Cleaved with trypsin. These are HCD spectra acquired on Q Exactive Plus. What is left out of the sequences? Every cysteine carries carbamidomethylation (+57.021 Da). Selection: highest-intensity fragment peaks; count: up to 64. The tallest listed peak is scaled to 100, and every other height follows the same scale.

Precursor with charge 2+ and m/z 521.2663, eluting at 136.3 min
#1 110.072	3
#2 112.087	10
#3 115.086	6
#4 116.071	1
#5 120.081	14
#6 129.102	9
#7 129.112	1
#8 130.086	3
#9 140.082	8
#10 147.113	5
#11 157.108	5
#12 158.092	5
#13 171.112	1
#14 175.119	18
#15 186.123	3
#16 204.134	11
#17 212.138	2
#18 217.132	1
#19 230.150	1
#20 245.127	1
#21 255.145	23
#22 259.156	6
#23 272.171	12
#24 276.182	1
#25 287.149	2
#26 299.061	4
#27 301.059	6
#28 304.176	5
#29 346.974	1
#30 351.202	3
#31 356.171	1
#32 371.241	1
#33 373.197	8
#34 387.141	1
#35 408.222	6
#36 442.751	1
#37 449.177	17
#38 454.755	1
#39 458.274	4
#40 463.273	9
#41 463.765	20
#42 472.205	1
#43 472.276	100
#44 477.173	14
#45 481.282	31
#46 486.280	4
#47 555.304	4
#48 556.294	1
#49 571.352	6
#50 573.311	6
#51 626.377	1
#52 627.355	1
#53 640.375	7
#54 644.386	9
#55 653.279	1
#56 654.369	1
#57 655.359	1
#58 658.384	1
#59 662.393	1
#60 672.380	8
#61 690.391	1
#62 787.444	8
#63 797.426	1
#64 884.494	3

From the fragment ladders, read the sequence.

With a charge of 2+, the precursor at m/z 521.2663 amounts to 1040.518 Da as a neutral molecule.

y ladder (C-terminus first), start = water + proton (19.018):
y1 175.119: +156.101 = R
y2 272.171: +97.052 = P
y3 371.241: +99.070 = V
y4 458.274: +87.033 = S
y5 571.352: +113.078 = L/I
From the final y ion to the whole peptide (MH+): 470.17 = residues left unassigned

Reading, N- to C-terminus: [470.17 Da]LSVPR (unresolved stretches are given as masses). L is written for L/I.

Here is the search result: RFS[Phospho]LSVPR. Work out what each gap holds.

- RFS[Phospho]: calculated 470.168, observed 470.17
Total: 1040.517 Da calculated, 1040.518 Da from the precursor.

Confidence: 99%
What each peak is: prec-H3PO4^2 472.276; y2-NH3 255.145; y1 175.119; imm(F) 120.081; y2 272.171; imm(R-NH3) 112.087; y7-H3PO4 787.444; b3-H3PO4 373.197; b6-H3PO4 672.380; y6-H3PO4 640.375; b5-H3PO4 573.311; y5 571.352; y1-NH3 158.092; b2 304.176; y1-H2O 157.108; b4-H3PO4 486.280; y4 458.274; b2-NH3 287.149; b5-H2O 653.279; a2 276.182; y3 371.241; a1 129.112